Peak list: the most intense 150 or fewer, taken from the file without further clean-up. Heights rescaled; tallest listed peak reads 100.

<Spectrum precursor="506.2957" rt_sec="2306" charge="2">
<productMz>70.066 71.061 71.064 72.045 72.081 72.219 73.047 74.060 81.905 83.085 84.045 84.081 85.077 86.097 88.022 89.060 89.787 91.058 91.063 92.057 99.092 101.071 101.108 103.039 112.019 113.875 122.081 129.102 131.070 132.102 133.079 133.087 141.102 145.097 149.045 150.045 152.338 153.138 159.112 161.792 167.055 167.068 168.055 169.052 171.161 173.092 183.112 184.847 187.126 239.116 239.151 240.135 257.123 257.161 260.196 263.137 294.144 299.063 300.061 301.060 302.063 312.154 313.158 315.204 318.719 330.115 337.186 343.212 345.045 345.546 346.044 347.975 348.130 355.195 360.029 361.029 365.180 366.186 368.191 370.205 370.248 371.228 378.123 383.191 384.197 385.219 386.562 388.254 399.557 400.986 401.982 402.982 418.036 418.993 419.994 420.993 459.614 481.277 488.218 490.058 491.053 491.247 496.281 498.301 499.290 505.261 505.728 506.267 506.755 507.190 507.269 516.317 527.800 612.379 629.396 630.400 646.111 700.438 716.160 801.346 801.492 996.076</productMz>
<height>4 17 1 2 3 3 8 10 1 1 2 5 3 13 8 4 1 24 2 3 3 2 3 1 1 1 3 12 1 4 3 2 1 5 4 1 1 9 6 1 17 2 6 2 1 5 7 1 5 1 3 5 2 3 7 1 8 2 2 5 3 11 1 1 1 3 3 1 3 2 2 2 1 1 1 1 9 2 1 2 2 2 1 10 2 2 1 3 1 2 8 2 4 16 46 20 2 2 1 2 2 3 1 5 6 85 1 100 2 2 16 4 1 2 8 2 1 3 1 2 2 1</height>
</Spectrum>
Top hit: [-17.0265]-QVTALQQKI [firm]
PTMs: cyclisation to pyroglutamate on the N-terminus | Elemental formula: C45H78N12O14 | Calculated mass: 1010.5760 Da | Precursor error: +0.8 ppm | Protein match: Nesprin-2 (SYNE2, Q8WXH0) | Taxon: Homo sapiens | Observed mass: 1010.577 Da | Order not shown by the fragments: Q1-V2
Fragment assignments:
- L/I immonium, 86.097
- b3, 312.154
- T immonium, 74.060
- b4, 383.191
- b4-H2O, 365.180
- b3-H2O, 294.144
- y5, 629.396
- y2, 260.196
- a2, 183.112
- y4-NH3, 499.290
- y4-H2O, 498.301
- K-NH3 immonium, 84.081
- y1, 132.102
- y4, 516.317
- y6, 700.438
- y3, 388.254
- V immonium, 72.081
- K immonium, 101.108
- internal-LQQ, 370.205
- internal-QQK, 385.219
- y3-H2O, 370.248
- y7, 801.492
- y5-NH3, 612.379
- b4-H2O+i, 366.186
- a1, 84.045
- Q immonium, 101.071
- y3-NH3, 371.228
- y5+i, 630.400
- b4+i, 384.197
- b5, 496.281
- a4, 355.195
- b3+i, 313.158
- y5²⁺, 315.204

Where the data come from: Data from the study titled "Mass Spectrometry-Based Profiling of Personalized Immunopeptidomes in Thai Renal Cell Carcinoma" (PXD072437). Organism: Homo sapiens. Sample conditions: material: kidney tumour tissue; clinical group: renal cell carcinoma; extract: HLA class I immunopeptides (W6/32 immunoprecipitation); fraction: 1. Data were acquired on peptides that had not been treated with a protease. Acquisition was done on Q Exactive HF.